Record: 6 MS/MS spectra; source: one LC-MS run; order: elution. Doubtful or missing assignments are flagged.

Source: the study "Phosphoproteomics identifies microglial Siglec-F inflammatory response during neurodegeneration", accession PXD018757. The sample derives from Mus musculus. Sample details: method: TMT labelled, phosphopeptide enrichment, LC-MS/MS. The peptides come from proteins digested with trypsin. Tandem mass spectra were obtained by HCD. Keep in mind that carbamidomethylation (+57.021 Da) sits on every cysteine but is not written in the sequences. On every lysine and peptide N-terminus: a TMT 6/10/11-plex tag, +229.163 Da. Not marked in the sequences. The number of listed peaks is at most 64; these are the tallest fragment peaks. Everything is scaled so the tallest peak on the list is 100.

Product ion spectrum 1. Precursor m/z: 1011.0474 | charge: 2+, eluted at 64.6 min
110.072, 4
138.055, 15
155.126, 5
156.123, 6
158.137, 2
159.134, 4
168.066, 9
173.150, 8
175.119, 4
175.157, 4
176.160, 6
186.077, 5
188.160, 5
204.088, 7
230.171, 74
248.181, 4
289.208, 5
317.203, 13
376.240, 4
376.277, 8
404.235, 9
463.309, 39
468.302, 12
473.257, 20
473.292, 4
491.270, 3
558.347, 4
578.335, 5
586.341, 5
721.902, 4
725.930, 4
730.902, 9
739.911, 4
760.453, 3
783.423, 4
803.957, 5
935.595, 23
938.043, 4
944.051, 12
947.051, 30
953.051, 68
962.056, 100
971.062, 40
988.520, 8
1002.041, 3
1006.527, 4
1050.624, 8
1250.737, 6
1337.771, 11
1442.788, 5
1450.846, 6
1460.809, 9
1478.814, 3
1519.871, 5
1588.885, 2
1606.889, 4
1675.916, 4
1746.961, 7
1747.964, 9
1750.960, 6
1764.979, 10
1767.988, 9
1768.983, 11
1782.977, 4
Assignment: SSS[+79.9663]ISSIDKDSK
Match probability: 99%
Next best: none
Ions assigned:
110.072, 4 (n/a)
138.055, 15 (n/a)
155.126, 5 (n/a)
156.123, 6 (n/a)
158.137, 2 (n/a)
159.134, 4 (n/a)
168.066, 9 (n/a)
173.150, 8 (n/a)
175.119, 4 (n/a)
175.157, 4 (n/a)
176.160, 6 (n/a)
186.077, 5 (n/a)
188.160, 5 (n/a)
204.088, 7 (n/a)
230.171, 74 (tag ion)
248.181, 4 (n/a)
289.208, 5 (a1)
317.203, 13 (b1)
376.240, 4 (a2)
376.277, 8 (y1)
404.235, 9 (b2)
463.309, 39 (y2)
468.302, 12 (n/a)
473.257, 20 (b3-98)
473.292, 4 (internal-DK)
491.270, 3 (n/a)
558.347, 4 (n/a)
578.335, 5 (y3)
586.341, 5 (b4-98)
721.902, 4 (n/a)
725.930, 4 (y9(2+))
730.902, 9 (b10-98(2+))
739.911, 4 (n/a)
760.453, 3 (n/a)
783.423, 4 (n/a)
803.957, 5 (y11-98(2+))
935.595, 23 (y4)
938.043, 4 (n/a)
944.051, 12 (n/a)
947.051, 30 (n/a)
953.051, 68 (n/a)
962.056, 100 (precursor-98(2+))
971.062, 40 (n/a)
988.520, 8 (b8-98)
1002.041, 3 (precursor-18(2+))
1006.527, 4 (n/a)
1050.624, 8 (y5)
1250.737, 6 (y7)
1337.771, 11 (y8)
1442.788, 5 (n/a)
1450.846, 6 (y9)
1460.809, 9 (b10-98)
1478.814, 3 (n/a)
1519.871, 5 (y10-98)
1588.885, 2 (n/a)
1606.889, 4 (n/a)
1675.916, 4 (n/a)
1746.961, 7 (n/a)
1747.964, 9 (n/a)
1750.960, 6 (n/a)
1764.979, 10 (n/a)
1767.988, 9 (n/a)
1768.983, 11 (n/a)
1782.977, 4 (n/a)

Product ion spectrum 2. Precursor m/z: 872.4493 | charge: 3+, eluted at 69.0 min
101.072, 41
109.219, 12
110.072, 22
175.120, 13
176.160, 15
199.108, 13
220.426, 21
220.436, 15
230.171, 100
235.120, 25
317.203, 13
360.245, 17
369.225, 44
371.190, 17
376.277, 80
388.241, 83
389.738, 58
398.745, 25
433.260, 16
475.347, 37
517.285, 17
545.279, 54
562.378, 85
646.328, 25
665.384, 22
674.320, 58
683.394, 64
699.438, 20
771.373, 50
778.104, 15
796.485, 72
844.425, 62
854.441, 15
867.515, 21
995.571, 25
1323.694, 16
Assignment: SAPPTLAQAQGSQGES[+79.9663]PHSVK
Match probability: 95%
Next best: none
Ions assigned:
101.072, 41 (immonium Q)
109.219, 12 (n/a)
110.072, 22 (immonium H)
175.120, 13 (n/a)
176.160, 15 (n/a)
199.108, 13 (internal-PT)
220.426, 21 (n/a)
220.436, 15 (n/a)
230.171, 100 (tag ion)
235.120, 25 (internal-PH)
317.203, 13 (b1)
360.245, 17 (a2)
369.225, 44 (n/a)
371.190, 17 (n/a)
376.277, 80 (y1)
388.241, 83 (b2)
389.738, 58 (n/a)
398.745, 25 (y5(2+))
433.260, 16 (y6-98(2+))
475.347, 37 (y2)
517.285, 17 (n/a)
545.279, 54 (n/a)
562.378, 85 (y3)
646.328, 25 (n/a)
665.384, 22 (b5-18)
674.320, 58 (y10-17(2+))
683.394, 64 (b5)
699.438, 20 (y4)
771.373, 50 (n/a)
778.104, 15 (n/a)
796.485, 72 (b6)
844.425, 62 (n/a)
854.441, 15 (n/a)
867.515, 21 (b7)
995.571, 25 (b8)
1323.694, 16 (y11-98)

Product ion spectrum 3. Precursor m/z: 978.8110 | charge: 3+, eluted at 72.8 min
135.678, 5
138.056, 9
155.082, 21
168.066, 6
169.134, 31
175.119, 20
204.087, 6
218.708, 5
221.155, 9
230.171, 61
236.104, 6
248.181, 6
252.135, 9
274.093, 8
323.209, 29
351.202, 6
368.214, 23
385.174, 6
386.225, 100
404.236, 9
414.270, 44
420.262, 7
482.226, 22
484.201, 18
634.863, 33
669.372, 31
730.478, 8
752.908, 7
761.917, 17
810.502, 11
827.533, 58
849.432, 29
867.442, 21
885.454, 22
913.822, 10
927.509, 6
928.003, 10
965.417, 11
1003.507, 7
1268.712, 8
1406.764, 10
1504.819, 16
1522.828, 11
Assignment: SS[+79.9663]PPATDPGPVPSS[+79.9663]PSQEPPTKR
Match probability: 60%
Next best: S[+79.9663]SPPATDPGPVPSS[+79.9663]PSQEPPTKR, 10%; SSPPATDPGPVPS[+79.9663]S[+79.9663]PSQEPPTKR, 10%; SSPPAT[+79.9663]DPGPVPSS[+79.9663]PSQEPPTKR, 5%
Too few site-determining ions to place the modification firmly.
Ions assigned, assuming the first:
135.678, 5 (n/a)
138.056, 9 (n/a)
155.082, 21 (internal-PG)
168.066, 6 (n/a)
169.134, 31 (n/a)
175.119, 20 (y1)
204.087, 6 (n/a)
218.708, 5 (n/a)
221.155, 9 (n/a)
230.171, 61 (tag ion)
236.104, 6 (n/a)
248.181, 6 (n/a)
252.135, 9 (internal-PGP)
274.093, 8 (n/a)
323.209, 29 (n/a)
351.202, 6 (internal-PGPV)
368.214, 23 (n/a)
385.174, 6 (internal-PATD)
386.225, 100 (b2-98)
404.236, 9 (n/a)
414.270, 44 (y5(2+))
420.262, 7 (n/a)
482.226, 22 (internal-PPATD)
484.201, 18 (b2)
634.863, 33 (y9(2+))
669.372, 31 (y10-98(2+))
730.478, 8 (y4)
752.908, 7 (n/a)
761.917, 17 (n/a)
810.502, 11 (y5-17)
827.533, 58 (y5)
849.432, 29 (n/a)
867.442, 21 (b7-98)
885.454, 22 (n/a)
913.822, 10 (n/a)
927.509, 6 (n/a)
928.003, 10 (n/a)
965.417, 11 (b7)
1003.507, 7 (n/a)
1268.712, 8 (y9)
1406.764, 10 (n/a)
1504.819, 16 (n/a)
1522.828, 11 (n/a)

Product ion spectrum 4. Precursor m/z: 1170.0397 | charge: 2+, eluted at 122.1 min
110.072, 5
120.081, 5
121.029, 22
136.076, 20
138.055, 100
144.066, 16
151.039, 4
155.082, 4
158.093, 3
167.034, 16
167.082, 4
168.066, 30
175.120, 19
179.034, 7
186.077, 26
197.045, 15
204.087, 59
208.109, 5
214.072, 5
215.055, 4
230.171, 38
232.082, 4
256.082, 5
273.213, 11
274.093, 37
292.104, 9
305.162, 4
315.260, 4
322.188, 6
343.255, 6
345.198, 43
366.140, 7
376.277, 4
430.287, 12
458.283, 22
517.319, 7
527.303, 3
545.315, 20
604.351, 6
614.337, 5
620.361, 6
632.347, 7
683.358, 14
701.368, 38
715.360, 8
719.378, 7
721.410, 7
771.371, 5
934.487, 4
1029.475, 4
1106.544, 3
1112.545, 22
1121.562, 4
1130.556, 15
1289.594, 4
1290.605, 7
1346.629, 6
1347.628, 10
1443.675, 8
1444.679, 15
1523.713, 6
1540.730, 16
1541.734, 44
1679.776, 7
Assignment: DLSSS[+79.9663]PPGPYGQEMYVFR
Match probability: 98%
Next best: none
Ions assigned:
110.072, 5 (n/a)
120.081, 5 (immonium F)
121.029, 22 (n/a)
136.076, 20 (immonium Y)
138.055, 100 (n/a)
144.066, 16 (n/a)
151.039, 4 (n/a)
155.082, 4 (n/a)
158.093, 3 (y1-17)
167.034, 16 (n/a)
167.082, 4 (n/a)
168.066, 30 (n/a)
175.120, 19 (y1)
179.034, 7 (n/a)
186.077, 26 (n/a)
197.045, 15 (n/a)
204.087, 59 (n/a)
208.109, 5 (n/a)
214.072, 5 (n/a)
215.055, 4 (n/a)
230.171, 38 (tag ion)
232.082, 4 (n/a)
256.082, 5 (n/a)
273.213, 11 (n/a)
274.093, 37 (n/a)
292.104, 9 (n/a)
305.162, 4 (y2-17)
315.260, 4 (n/a)
322.188, 6 (y2)
343.255, 6 (n/a)
345.198, 43 (b1)
366.140, 7 (n/a)
376.277, 4 (n/a)
430.287, 12 (a2)
458.283, 22 (b2)
517.319, 7 (a3)
527.303, 3 (b3-18)
545.315, 20 (b3)
604.351, 6 (a4)
614.337, 5 (b4-18)
620.361, 6 (n/a)
632.347, 7 (b4)
683.358, 14 (n/a)
701.368, 38 (b5-98)
715.360, 8 (y5)
719.378, 7 (n/a)
721.410, 7 (n/a)
771.371, 5 (n/a)
934.487, 4 (n/a)
1029.475, 4 (n/a)
1106.544, 3 (n/a)
1112.545, 22 (n/a)
1121.562, 4 (n/a)
1130.556, 15 (n/a)
1289.594, 4 (y10)
1290.605, 7 (n/a)
1346.629, 6 (y11)
1347.628, 10 (n/a)
1443.675, 8 (y12)
1444.679, 15 (n/a)
1523.713, 6 (y13-17)
1540.730, 16 (y13)
1541.734, 44 (n/a)
1679.776, 7 (n/a)

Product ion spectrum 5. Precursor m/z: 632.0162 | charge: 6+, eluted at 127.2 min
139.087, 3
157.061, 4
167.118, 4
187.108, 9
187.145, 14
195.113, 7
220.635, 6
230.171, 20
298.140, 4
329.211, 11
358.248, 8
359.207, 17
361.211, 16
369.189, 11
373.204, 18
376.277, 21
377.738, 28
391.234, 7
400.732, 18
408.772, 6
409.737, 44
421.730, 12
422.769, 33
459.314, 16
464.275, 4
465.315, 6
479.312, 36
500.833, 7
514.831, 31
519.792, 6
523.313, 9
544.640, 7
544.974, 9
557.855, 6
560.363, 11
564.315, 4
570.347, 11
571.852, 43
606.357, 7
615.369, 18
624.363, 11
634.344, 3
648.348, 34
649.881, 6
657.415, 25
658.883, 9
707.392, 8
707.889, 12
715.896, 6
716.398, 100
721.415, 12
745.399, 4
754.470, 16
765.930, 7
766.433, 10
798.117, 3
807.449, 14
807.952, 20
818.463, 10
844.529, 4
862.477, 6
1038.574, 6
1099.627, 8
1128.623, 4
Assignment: KQELANSSDVT[+79.9663]LPDRPLSPPLTAPPTM[+15.9949]K
Match probability: 50%
Next best: KQELANSSDVTLPDRPLS[+79.9663]PPLTAPPTM[+15.9949]K, 35%; KQELANSSDVTLPDRPLSPPLT[+79.9663]APPTM[+15.9949]K, 5%; KQELANSS[+79.9663]DVTLPDRPLSPPLTAPPTM[+15.9949]K, 5%
Too few site-determining ions to place the modification firmly.
Ions assigned, assuming the first:
139.087, 3 (n/a)
157.061, 4 (n/a)
167.118, 4 (internal-PP-28)
187.108, 9 (n/a)
187.145, 14 (n/a)
195.113, 7 (internal-PP)
220.635, 6 (n/a)
230.171, 20 (tag ion)
298.140, 4 (n/a)
329.211, 11 (y4-64(2+))
358.248, 8 (b2(2+))
359.207, 17 (n/a)
361.211, 16 (y4(2+))
369.189, 11 (internal-PDR)
373.204, 18 (n/a)
376.277, 21 (y1)
377.738, 28 (y5-64(2+))
391.234, 7 (n/a)
400.732, 18 (y5-18(2+))
408.772, 6 (n/a)
409.737, 44 (y5(2+))
421.730, 12 (n/a)
422.769, 33 (b3(2+))
459.314, 16 (y2-64)
464.275, 4 (n/a)
465.315, 6 (n/a)
479.312, 36 (b4(2+))
500.833, 7 (n/a)
514.831, 31 (b5(2+))
519.792, 6 (n/a)
523.313, 9 (y2)
544.640, 7 (n/a)
544.974, 9 (n/a)
557.855, 6 (n/a)
560.363, 11 (y3-64)
564.315, 4 (n/a)
570.347, 11 (n/a)
571.852, 43 (b6(2+))
606.357, 7 (n/a)
615.369, 18 (b7(2+))
624.363, 11 (y3)
634.344, 3 (n/a)
648.348, 34 (n/a)
649.881, 6 (b8-18(2+))
657.415, 25 (y4-64)
658.883, 9 (b8(2+))
707.392, 8 (b9-18(2+))
707.889, 12 (b9-17(2+))
715.896, 6 (n/a)
716.398, 100 (b9(2+))
721.415, 12 (y4)
745.399, 4 (n/a)
754.470, 16 (y5-64)
765.930, 7 (b10(2+))
766.433, 10 (b10(2+) 13C)
798.117, 3 (n/a)
807.449, 14 (b11-98(2+))
807.952, 20 (b11-98(2+) 13C)
818.463, 10 (y5)
844.529, 4 (b3)
862.477, 6 (n/a)
1038.574, 6 (n/a)
1099.627, 8 (n/a)
1128.623, 4 (n/a)

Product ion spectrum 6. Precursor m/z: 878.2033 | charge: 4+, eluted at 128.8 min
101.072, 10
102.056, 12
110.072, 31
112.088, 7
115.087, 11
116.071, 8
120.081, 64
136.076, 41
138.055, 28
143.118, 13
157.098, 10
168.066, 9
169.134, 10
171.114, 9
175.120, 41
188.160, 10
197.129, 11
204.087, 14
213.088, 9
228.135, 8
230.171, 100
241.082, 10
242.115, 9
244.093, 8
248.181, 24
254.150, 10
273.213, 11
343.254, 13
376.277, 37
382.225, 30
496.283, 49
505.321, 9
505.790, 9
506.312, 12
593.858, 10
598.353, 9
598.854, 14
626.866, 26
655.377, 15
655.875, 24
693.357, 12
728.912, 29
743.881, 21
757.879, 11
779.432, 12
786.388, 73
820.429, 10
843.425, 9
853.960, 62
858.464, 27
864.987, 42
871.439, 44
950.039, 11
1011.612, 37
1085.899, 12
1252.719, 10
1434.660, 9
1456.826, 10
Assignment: GPRPGS[+79.9663]LDYSSGEGLGLTFGGPSPGPVKER
Match probability: 90%
Next best: none
Ions assigned:
101.072, 10 (n/a)
102.056, 12 (immonium E)
110.072, 31 (n/a)
112.088, 7 (immonium R-17)
115.087, 11 (n/a)
116.071, 8 (n/a)
120.081, 64 (immonium F)
136.076, 41 (immonium Y)
138.055, 28 (n/a)
143.118, 13 (internal-GL-28)
157.098, 10 (n/a)
168.066, 9 (n/a)
169.134, 10 (internal-PV-28)
171.114, 9 (internal-GL)
175.120, 41 (y1)
188.160, 10 (n/a)
197.129, 11 (internal-PV)
204.087, 14 (n/a)
213.088, 9 (n/a)
228.135, 8 (internal-GLG)
230.171, 100 (tag ion)
241.082, 10 (n/a)
242.115, 9 (internal-GPS)
244.093, 8 (internal-GEG)
248.181, 24 (n/a)
254.150, 10 (internal-GPV)
273.213, 11 (n/a)
343.254, 13 (n/a)
376.277, 37 (n/a)
382.225, 30 (b6-98(2+))
496.283, 49 (b8-98(2+))
505.321, 9 (n/a)
505.790, 9 (n/a)
506.312, 12 (y7(2+))
593.858, 10 (n/a)
598.353, 9 (y9(2+))
598.854, 14 (n/a)
626.866, 26 (y10(2+))
655.377, 15 (y11(2+))
655.875, 24 (y11(2+) 13C)
693.357, 12 (b12-98(2+))
728.912, 29 (y12(2+))
743.881, 21 (n/a)
757.879, 11 (b13-98(2+))
779.432, 12 (y13(2+))
786.388, 73 (b14-98(2+))
820.429, 10 (n/a)
843.425, 9 (n/a)
853.960, 62 (n/a)
858.464, 27 (n/a)
864.987, 42 (n/a)
871.439, 44 (b16-98(2+))
950.039, 11 (n/a)
1011.612, 37 (y7)
1085.899, 12 (n/a)
1252.719, 10 (y10)
1434.660, 9 (n/a)
1456.826, 10 (y12)